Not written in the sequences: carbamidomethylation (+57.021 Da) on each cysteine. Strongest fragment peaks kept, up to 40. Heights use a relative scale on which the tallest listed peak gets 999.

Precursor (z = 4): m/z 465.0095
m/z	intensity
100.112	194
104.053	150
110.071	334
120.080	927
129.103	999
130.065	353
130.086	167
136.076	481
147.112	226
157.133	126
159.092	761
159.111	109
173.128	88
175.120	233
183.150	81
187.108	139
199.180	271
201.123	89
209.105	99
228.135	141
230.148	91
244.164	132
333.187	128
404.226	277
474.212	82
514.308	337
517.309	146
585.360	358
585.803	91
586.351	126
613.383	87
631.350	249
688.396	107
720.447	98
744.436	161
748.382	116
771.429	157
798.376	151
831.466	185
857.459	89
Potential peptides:
1) TKEDVRPIFWANRPK | 90%
Theoretical neutral mass: 1856.0057 Da
Explained intensity: 42%
Bonds covered: 6 of 14
Observed mass: 1856.009 Da
Residues the ladder does not order: T1-K2, E3-D4, V5-F9, W10-A11, N12-R13
Peak labels: 147.112: y1, 244.164: y2, 514.308: y4, 771.429: y6, 230.148: b2, 474.212: b4, 129.103: y1-H2O, 130.086: y1-NH3, 120.080: imm. F, 159.092: imm. W

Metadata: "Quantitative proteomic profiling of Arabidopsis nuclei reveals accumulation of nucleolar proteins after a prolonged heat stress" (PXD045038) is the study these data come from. Species sampled: Arabidopsis thaliana. Conditions of this sample: strain: Col-0; material: seedling nuclei; time: 15-day-old seedlings; medium: MS medium with 1% sucrose; extract: nuclear protein extract. Protease used: trypsin. Mass spectrometer: Q Exactive Plus.